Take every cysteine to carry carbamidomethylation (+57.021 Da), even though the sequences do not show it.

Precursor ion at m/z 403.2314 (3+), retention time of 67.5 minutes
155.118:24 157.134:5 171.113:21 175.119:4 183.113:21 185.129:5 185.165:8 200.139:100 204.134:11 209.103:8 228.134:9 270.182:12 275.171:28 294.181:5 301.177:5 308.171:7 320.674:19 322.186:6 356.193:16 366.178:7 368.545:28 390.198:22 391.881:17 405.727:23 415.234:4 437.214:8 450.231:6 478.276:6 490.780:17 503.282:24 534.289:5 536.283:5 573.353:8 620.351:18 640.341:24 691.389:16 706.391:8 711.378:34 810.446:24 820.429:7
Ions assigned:
* 171.113 = IG internal
* 200.139 = a2
* 204.134 = y2
* 209.103 = AH internal
* 228.134 = b2
* 270.182 = GIV internal
* 275.171 = y3
* 308.171 = VAH internal
* 320.674 = y6²⁺
* 322.186 = AHI internal
* 356.193 = y7²⁺
* 366.178 = HID internal
* 390.198 = y4
* 405.727 = y8²⁺
* 437.214 = AHID internal
* 490.780 = y10²⁺
* 503.282 = y5
* 640.341 = y6
* 711.378 = y7
* 810.446 = y8
Possible peptides:
#1 NIGIVAHIDAGK (99%)
Mods: none
Chemical formula: C53H90N16O16
Precursor mass error: +0.2 ppm
Intensity explained: 67%
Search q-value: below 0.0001
Protein: Elongation factor G (fusA, O66428)
Protein's organism: Aquifex aeolicus
Neutral mass: 1206.672 Da
Order not shown by the fragments: N1-I2, G3-I4, G11-K12

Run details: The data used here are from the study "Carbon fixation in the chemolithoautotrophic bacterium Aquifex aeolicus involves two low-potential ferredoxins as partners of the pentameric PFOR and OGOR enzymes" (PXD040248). In terms of species, the sample is from Aquifex aeolicus. Recorded for this sample: strain: VF5; material: cells; medium: SME mineral medium with thiosulfate under H2/CO2; time: late exponential phase; extract: total protein extract (5% SDS), S-Trap digestion. Digestion was done with trypsin. Which instrument and fragmentation? Q Exactive and HCD.